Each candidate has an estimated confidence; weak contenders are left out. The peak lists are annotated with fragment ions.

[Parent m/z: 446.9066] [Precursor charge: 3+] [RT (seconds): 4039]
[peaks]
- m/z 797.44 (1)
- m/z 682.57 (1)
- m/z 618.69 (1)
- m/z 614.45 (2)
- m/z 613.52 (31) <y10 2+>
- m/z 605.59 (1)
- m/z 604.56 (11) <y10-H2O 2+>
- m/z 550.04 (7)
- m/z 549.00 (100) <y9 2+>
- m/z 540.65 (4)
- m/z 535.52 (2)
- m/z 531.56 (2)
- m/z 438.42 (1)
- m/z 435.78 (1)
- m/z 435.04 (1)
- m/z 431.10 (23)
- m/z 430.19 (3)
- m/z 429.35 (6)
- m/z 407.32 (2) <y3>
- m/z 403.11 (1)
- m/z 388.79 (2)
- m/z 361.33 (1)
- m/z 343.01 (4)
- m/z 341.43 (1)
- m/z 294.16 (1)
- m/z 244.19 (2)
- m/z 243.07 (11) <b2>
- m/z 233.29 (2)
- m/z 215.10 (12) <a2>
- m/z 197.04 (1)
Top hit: LEGNKDFQIFK [0.99]
PTMs: none
Elemental formula: C62H95N15O18
Calculated mass: 1337.6980 Da
Intensity explained: 71%
From protein: Peptide/nickel transport system substrate-binding protein (HNR31_003347, A0A7V9Z9G4)
Observed mass: 1337.698 Da

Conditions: The sample was sourced from Thermaerobacillus caldiproteolyticus. Culture supernatant after 12 h at 55°C in casein medium; proteins precipitated with TCA/acetone, denatured in guanidine-HCl, reduced, alkylated, trypsin digested, ZipTip C18 desalted; LC-MS/MS on LTQ Orbitrap Elite. Protein digestion was performed with trypsin. Fragment spectra were generated by CID and measured on LTQ Orbitrap Elite. Fragments were measured at unit resolution, so match them within 0.5 m/z.